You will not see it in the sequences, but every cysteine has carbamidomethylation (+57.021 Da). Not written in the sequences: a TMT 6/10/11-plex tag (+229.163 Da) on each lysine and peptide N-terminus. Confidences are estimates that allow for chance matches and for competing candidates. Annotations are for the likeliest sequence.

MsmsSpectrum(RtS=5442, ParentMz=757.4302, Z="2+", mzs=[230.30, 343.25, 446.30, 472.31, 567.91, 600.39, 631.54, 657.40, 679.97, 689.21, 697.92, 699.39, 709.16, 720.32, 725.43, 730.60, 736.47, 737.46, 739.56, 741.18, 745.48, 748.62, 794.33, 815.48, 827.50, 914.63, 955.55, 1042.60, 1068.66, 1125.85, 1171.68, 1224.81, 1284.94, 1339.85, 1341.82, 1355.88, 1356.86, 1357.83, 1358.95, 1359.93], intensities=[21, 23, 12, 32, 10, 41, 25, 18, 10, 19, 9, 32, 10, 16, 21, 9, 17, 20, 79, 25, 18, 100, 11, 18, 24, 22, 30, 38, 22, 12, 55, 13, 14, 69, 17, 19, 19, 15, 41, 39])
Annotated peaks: 343.25 b1 | 446.30 y4 | 472.31 b2 | 600.39 b3 | 699.39 b4 | 748.62 precursor-H2O++ | 815.48 y7 | 827.50 b5 | 914.63 y8 | 955.55 b6 | 1042.60 y9 | 1068.66 b7 | 1171.68 y10 | 1224.81 b9 | 1339.85 b10
Sequence: LEQVQQLGVDR, probability 99%
Intensity explained: 51%; Bond coverage: 9 of 10; Neutral mass: 1512.846 Da; Residues whose order the peaks leave open: G8-V9

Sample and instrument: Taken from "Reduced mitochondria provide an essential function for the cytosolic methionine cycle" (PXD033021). The biological source of the sample is Paratrimastix pyriformis. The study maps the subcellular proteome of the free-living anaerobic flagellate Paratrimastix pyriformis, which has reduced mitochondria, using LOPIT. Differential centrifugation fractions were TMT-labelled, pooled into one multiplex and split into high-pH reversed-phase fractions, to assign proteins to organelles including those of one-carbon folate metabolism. Recorded for this sample: material: cells; tmt channels: differential centrifugation subcellular fractions (LOPIT). Peptides were produced with trypsin as the protease. Acquired on Orbitrap Fusion with CID. MS2 resolution: low (0.5 m/z tolerance).